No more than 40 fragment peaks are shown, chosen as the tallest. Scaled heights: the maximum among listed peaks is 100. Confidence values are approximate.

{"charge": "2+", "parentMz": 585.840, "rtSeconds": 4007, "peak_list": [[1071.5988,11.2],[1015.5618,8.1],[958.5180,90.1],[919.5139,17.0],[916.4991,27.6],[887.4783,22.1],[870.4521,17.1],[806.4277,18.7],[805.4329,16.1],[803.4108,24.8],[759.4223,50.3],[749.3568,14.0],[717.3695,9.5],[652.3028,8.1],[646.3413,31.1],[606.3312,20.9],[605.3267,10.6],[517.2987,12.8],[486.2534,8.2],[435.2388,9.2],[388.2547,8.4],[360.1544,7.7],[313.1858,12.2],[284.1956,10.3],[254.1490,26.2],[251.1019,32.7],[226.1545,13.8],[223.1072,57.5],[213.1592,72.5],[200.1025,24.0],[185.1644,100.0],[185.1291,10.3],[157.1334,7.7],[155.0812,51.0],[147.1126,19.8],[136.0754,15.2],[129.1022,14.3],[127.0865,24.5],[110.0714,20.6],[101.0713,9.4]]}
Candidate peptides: {"VLAQIEEQLK": "99%"}
Mods: none
Bonds covered: 8 of 9
Observed mass: 1169.665 Da
Explained peaks: a_2 = 185.1644, y_8 = 958.5180, b_2 = 213.1592, y_6 = 759.4223, y_5 = 646.3413, internal AQ = 200.1025, y_7 = 887.4783, y_1 = 147.1126, y_7-NH3 = 870.4521, y_1-H2O = 129.1022, y_4 = 517.2987, internal LAQ = 313.1858, y_9 = 1071.5988, b_3 = 284.1956, internal LA = 185.1291, immonium Q = 101.0713, y_7-H2O++ = 435.2388, y_3 = 388.2547, internal LA-CO = 157.1334

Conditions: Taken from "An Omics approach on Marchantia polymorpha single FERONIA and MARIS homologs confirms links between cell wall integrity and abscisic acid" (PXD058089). The sample material stems from Marchantia polymorpha. Sample details: run type: fraction series; material: thallus with rhizoids; pooled conditions: Tak-1, Tak-2, Mpfer-1, Mpmri-1; extract: strong cation exchange fractionation; fraction: SCX fraction 7. The proteins had been digested by trypsin. Run on Q Exactive Plus, fragmented with HCD.